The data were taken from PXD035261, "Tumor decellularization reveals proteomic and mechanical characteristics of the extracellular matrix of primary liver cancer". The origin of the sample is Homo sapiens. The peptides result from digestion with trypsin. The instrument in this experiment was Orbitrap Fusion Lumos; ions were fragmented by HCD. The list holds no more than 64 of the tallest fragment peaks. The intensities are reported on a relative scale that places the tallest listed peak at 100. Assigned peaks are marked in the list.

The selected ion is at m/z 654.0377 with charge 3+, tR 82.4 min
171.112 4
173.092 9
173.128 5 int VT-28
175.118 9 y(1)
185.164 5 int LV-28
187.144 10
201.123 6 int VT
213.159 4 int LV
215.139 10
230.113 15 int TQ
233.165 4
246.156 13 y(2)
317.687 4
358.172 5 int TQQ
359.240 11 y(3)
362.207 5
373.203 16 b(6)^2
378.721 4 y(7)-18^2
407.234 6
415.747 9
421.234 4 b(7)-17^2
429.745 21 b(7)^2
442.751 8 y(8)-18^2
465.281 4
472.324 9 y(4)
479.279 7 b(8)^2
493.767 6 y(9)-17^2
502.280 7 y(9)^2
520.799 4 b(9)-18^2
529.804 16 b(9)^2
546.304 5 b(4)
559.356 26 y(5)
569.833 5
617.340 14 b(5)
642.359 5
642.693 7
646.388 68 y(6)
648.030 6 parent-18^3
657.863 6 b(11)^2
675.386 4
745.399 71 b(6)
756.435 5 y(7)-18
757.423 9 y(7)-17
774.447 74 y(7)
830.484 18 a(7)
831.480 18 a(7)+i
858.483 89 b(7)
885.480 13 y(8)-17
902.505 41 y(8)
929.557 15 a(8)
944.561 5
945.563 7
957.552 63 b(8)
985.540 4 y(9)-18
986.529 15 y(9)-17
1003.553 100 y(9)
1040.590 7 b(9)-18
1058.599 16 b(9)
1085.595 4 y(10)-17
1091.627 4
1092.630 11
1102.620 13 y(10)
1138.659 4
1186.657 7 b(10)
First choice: FRELAQLVTQQSSLIAR - 99%
Modifications: none | Elemental formula: C86H146N26O26 | Calculated monoisotopic mass: 1959.0902 Da | Explained intensity: 88% | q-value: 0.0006